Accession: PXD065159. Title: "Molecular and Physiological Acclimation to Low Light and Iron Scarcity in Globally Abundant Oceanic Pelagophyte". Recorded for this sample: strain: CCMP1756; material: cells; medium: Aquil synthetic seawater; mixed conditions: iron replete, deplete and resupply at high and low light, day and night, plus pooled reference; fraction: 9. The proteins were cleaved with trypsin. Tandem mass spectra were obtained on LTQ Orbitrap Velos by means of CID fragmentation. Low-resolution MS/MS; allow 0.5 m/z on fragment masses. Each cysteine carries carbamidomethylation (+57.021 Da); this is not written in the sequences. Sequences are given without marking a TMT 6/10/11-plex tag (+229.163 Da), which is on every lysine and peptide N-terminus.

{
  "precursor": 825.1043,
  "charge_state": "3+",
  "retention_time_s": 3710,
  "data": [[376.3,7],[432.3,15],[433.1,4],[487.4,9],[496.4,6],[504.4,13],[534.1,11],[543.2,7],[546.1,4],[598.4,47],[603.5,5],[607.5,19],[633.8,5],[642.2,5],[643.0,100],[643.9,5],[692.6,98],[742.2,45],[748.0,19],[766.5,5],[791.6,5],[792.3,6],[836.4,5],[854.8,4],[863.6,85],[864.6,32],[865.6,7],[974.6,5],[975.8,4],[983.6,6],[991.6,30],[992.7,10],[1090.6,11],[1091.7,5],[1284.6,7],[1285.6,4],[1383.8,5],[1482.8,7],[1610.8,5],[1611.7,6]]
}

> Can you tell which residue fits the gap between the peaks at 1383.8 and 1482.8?
The peaks are 99.0 apart, matching valine (V) with residue mass 99.1.

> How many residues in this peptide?
18 residues.

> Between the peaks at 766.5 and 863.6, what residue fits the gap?
Observed difference: 97.1. Matching residue: proline (P). Residue mass: 97.1.

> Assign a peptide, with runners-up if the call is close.
* SFEGADFTEAVVQPYVQK	0.99

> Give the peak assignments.
376.3: y(1)
432.3: y(5)++
487.4: y(2)-NH3 or y(6)-H2O++
496.4: y(6)++
504.4: y(2)
546.1: y(7)++
598.4: b(9)-H2O++
603.5: y(3)
607.5: b(9)++
633.8: b(10)-H2O++
643.0: b(10)++
692.6: b(11)++
742.2: b(12)++
766.5: y(4)
836.4: b(6)
863.6: y(5)
864.6: y(5) iso1
974.6: y(6)-NH3
975.8: y(6)-NH3 iso1
983.6: b(7)
991.6: y(6)
992.7: y(6) iso1
1090.6: y(7)
1091.7: y(7) iso1
1284.6: b(10)
1285.6: b(10) iso1
1383.8: b(11)
1482.8: b(12)
1610.8: b(13)
1611.7: b(13) iso1

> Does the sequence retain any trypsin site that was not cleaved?
No missed sites.

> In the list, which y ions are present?
y1, y2, y3, y4, y5, y6 and y7.

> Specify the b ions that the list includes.
b6, b7, b9, b10, b11, b12 and b13.

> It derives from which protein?
Pentapeptide repeat-containing protein (PECAL_5P01730, A0A8J2X0Z2), residues 494 to 511; number of other genes with the same peptide: 2.